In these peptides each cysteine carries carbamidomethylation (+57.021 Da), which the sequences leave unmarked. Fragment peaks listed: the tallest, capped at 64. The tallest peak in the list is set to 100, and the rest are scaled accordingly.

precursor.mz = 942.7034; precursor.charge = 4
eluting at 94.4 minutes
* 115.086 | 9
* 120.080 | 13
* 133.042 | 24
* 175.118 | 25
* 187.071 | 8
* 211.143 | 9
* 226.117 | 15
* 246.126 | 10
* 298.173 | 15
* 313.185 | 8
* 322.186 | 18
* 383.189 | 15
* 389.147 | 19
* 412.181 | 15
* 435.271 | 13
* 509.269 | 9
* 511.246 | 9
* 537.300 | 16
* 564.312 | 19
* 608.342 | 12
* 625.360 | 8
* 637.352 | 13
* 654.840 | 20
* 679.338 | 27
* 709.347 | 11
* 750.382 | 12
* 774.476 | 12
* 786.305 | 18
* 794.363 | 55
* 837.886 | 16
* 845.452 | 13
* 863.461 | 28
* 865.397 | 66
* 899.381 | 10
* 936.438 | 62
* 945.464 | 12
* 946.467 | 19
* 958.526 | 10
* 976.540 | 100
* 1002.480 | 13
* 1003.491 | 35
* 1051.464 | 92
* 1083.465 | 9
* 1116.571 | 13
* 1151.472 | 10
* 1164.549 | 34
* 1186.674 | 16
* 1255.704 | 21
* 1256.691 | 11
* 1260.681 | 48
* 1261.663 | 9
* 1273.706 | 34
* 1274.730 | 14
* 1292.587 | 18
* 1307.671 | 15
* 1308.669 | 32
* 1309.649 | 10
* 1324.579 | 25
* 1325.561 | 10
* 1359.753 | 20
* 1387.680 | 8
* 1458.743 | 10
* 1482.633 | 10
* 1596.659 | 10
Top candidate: SDPVIHTLLPLSPQGEVCDINGTCLDAADDELFR
Reliability: firm
Alternatives: n/a
Modified residues: only the fixed ones | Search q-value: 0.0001 | Observed mass: 3766.784 Da | Stretches of unproven order: S1-T7, P13-N21, G22-T23
Marked peaks: 120.08 -> imm. F; 133.04 -> imm. C(cam); 175.12 -> y_1; 187.07 -> internal GE; 211.14 -> internal LP; 226.12 -> internal PQ; 298.17 -> internal PLS; 322.19 -> y_2; 389.15 -> internal EVC; 412.18 -> internal PQGE; 435.27 -> y_3; 511.25 -> internal PQGEV; 537.30 -> b_10++; 564.31 -> y_4; 637.35 -> b_12++; 679.34 -> y_5; 750.38 -> b_7; 794.36 -> y_6; 845.45 -> b_8-H2O; 863.46 -> b_8; 865.40 -> y_7; 936.44 -> y_8; 958.53 -> b_9-H2O; 976.54 -> b_9; 1051.46 -> y_9; 1164.55 -> y_10; 1186.67 -> b_11; 1255.70 -> b_12-H2O; 1273.71 -> b_12; 1324.58 -> y_11; 1482.63 -> y_13

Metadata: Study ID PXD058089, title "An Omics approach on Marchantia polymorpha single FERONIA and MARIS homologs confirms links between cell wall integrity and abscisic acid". The sample was taken from Marchantia polymorpha. Conditions of this sample: run type: fraction series; material: thallus with rhizoids; pooled conditions: Tak-1, Tak-2, Mpfer-1, Mpmri-1; extract: strong cation exchange fractionation; fraction: SCX fraction 7. Proteolytic enzyme: trypsin. How were the spectra acquired? On Q Exactive Plus, using HCD.